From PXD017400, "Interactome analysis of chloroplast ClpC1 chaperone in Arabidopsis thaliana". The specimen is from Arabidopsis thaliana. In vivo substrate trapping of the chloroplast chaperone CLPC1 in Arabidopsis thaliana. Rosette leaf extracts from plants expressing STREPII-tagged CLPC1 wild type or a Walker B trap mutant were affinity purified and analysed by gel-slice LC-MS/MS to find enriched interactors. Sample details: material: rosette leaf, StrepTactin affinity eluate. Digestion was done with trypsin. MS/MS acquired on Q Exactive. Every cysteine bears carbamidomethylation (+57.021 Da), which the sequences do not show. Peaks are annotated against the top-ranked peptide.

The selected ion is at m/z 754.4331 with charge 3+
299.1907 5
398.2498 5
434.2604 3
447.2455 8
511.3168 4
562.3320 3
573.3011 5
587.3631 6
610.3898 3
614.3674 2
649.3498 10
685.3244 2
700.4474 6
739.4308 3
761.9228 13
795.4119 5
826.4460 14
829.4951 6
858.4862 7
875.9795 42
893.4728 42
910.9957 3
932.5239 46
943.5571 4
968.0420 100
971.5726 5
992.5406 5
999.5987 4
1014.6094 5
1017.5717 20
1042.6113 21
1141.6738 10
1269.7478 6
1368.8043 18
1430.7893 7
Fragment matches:
434.2604 → y4+
649.3498 → y6+ +SQ
893.4728 → y8+ +PF
447.2455 → y8++
992.5406 → y9+ +V
761.9228 → y14++
826.4460 → y15++ +E
875.9795 → y16++ +V
932.5239 → y17++ +L
968.0420 → y18++ +A
1017.5717 → y19++ +V
511.3168 → b6+
610.3898 → b7+ +V
739.4308 → b8+ +E
1269.7478 → b13+
1368.8043 → b14+ +V
573.3011 → internal PFSQI
Best hit: GGLVALVEGLRGFVPFSQISSK
Estimated confidence: 90%
Other contenders: none close
Calculated monoisotopic mass: 2260.2580 Da | Matched intensity: 76% | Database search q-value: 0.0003 | Residues whose order the peaks leave open: G1-L3, G9-F13, P15-F16, S17-Q18, I19-K22